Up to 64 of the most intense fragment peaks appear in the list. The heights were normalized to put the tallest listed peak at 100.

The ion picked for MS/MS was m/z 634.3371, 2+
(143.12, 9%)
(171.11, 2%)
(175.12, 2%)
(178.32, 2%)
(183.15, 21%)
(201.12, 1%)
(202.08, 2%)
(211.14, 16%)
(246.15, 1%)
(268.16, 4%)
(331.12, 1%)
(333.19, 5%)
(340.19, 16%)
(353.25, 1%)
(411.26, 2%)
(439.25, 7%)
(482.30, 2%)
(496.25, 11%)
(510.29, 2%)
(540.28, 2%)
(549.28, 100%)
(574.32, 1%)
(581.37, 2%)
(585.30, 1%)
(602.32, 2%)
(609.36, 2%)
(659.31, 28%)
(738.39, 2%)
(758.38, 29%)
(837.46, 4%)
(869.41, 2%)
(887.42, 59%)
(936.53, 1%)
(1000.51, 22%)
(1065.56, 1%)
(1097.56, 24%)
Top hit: GLPLEVYYSAR (99%)
Modifications: none
Molecular formula: C59H90N14O17
Theoretical neutral mass: 1266.6608 Da
Bond coverage: 9 of 10
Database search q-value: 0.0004
Residues whose order the peaks leave open: G1-L2
Marked peaks: y9^2 (549.28); y7 (887.42); y6 (758.38); y5 (659.31); y9 (1097.56); y8 (1000.51); internal LP-CO (183.15); internal LP (211.14); internal PLE (340.19); y4 (496.25); a2 (143.12); internal PLEV (439.25); y3 (333.19); b3 (268.16); internal PLEVY (602.32); b5 (510.29); y9-H2O^2 (540.28); y1 (175.12); b2 (171.11); a5 (482.30); y7-H2O (869.41); b6 (609.36); a6 (581.37); y2 (246.15)

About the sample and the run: Organisms in this study: Yarrowia lipolytica and Rhodotorula toruloides. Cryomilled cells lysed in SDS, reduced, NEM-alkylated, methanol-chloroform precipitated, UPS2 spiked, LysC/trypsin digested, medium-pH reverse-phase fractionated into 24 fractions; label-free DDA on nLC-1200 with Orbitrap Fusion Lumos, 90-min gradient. The sample: strain: IFO0880; material: cells; method: label-free data-dependent acquisition, Orbitrap Fusion Lumos. Digested with trypsin. Peptides were fragmented with HCD.